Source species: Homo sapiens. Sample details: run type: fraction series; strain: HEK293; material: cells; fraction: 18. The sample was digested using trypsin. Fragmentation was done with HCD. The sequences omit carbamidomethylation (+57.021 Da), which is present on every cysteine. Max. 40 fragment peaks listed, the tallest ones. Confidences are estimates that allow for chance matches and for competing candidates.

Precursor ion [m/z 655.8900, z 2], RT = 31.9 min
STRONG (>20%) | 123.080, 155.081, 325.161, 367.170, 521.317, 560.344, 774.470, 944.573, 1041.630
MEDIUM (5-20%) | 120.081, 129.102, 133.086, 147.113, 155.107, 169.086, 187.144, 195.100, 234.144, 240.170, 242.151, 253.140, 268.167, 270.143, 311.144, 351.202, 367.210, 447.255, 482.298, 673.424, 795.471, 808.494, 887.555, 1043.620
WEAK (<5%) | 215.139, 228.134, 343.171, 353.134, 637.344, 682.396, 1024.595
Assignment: [Acetyl]-NIPGITLLNVSK - 99%
Precursor error: +3.7 ppm | Source protein: Large ribosomal subunit protein uL4 (RPL4, P36578) | Position in protein: 223-234 | Protein's organism: Homo sapiens | Measured neutral mass: 1309.765 Da
Fragment annotation:
521.32,y10^2
1041.63,y10
774.47,y7
944.57,y9
155.08,internal-PG
560.34,y5
887.56,y8
268.17,internal-IPG
673.42,y6
447.26,y4
242.15,a2
147.11,y1
234.14,y2
129.10,y1-18
187.14,internal-IT-28
270.14,b2
482.30,internal-PGITL
215.14,internal-IT
1024.60,y10-17
228.13,internal-LN